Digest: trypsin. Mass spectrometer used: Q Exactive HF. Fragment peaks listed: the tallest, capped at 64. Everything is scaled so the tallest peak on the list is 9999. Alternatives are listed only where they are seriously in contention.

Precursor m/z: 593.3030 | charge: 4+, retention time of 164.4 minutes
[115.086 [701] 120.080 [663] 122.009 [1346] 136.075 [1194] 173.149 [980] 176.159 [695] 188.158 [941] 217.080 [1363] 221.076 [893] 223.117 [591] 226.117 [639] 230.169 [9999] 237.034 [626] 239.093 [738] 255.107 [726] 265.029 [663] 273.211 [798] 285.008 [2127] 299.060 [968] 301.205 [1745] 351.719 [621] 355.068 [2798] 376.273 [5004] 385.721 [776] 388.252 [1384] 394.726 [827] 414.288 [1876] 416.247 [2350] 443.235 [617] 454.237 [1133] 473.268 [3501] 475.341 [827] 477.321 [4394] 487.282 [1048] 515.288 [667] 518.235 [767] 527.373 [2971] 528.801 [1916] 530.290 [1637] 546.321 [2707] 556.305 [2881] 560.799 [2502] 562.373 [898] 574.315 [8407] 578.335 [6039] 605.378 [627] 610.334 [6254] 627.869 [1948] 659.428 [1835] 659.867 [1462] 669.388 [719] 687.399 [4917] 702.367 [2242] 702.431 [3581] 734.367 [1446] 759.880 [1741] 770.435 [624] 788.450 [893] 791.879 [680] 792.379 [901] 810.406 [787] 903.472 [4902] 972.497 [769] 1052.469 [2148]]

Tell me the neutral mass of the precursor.
It is 2369.183 Da, since (m/z − 1.00728) × 4 gives that value.

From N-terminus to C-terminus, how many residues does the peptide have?
Residues: 16.

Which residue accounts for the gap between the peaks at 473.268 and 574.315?
For a gap of 101.047, the match is threonine (T), with residue mass 101.048.

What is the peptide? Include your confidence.
1) [TMT6plex]-WGTLTDC[Methylthio]VVM[Oxidation]RDPQTK[TMT6plex] (confidence 0.99)

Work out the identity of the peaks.
int TD at 217.08 | int PQ at 226.12 | whole tag at 230.17 | int DC[Methylthio]-CO at 237.03 | int DC[Methylthio] at 265.03 | y4++ at 351.72 | y1+ at 376.27 | a1+ at 388.25 | b1+ at 416.25 | b2+ at 473.27 | y2+ at 477.32 | y6++ at 487.28 | int VM[Oxidation]RD at 518.24 | y7-CH4SO++ at 528.80 | a3+ at 546.32 | b3-H2O+ at 556.31 | y7++ at 560.80 | b3+ at 574.32 | y8-CH4SO++ at 578.34 | y3+ at 605.38 | y8++ at 610.33 | y9-CH4SO++ at 627.87 | y9++ at 659.87 | b4-H2O+ at 669.39 | b4+ at 687.40 | y10-CH4SO++ at 702.37 | y4+ at 702.43 | y10++ at 734.37 | y11-CH4SO++ at 759.88 | b5-H2O+ at 770.44 | b5+ at 788.45 | y11++ at 791.88 | y11++ isotope at 792.38 | b6+ at 903.47 | b7+ at 1052.47

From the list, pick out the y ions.
y1, y2, y3, y4, y6, y7, y8, y9, y10 and y11.

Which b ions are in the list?
b1, b2, b3, b4, b5, b6 and b7.

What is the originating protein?
Heterogeneous nuclear ribonucleoprotein A3 (Hnrnpa3, Q8BG05, Mus musculus), residues 58 to 73 (not unique: other genes encoding it, 9).

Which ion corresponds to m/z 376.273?
The identity of the m/z 376.273 peak is y1+: the last residue (K), charge 1+.